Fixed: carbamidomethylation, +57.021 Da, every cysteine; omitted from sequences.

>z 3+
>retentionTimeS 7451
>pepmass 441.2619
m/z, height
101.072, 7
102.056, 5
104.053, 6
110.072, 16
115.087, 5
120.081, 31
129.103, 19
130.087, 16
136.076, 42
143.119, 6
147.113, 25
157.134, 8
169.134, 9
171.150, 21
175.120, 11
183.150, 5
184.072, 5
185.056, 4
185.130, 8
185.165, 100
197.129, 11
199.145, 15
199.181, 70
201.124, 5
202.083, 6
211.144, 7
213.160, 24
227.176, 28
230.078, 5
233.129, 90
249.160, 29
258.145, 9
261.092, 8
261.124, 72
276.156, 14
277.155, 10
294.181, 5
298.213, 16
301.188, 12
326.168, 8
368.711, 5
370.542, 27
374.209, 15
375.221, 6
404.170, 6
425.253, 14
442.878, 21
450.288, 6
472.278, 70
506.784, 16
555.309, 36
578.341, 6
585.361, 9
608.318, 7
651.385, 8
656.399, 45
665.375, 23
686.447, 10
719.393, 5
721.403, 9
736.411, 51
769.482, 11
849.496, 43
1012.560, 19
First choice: VIPYIASQFRK - 0.98
Mods: none
Formula: C63H100N16O15
Theoretical neutral mass: 1320.7554 Da
Error: +6.4 ppm
Bond coverage: 8 of 10
Order taken from the database: V1-I2, F9-R10
Assigned peaks: 101.072 is imm. Q, 120.081 is imm. F, 129.103 is y1-H2O, 130.087 is y1-NH3, 136.076 is imm. Y, 147.113 is y1, 185.165 is a2, 213.160 is b2, 368.711 is y6²⁺, 370.542 is y9³⁺, 374.209 is int(IPY), 425.253 is y7²⁺, 450.288 is y3, 506.784 is y8²⁺, 555.309 is y9²⁺, 578.341 is y4, 665.375 is y5, 736.411 is y6, 849.496 is y7, 1012.560 is y8

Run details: Organism: Homo sapiens. enzyme=trypsin. Precursors were fragmented using HCD.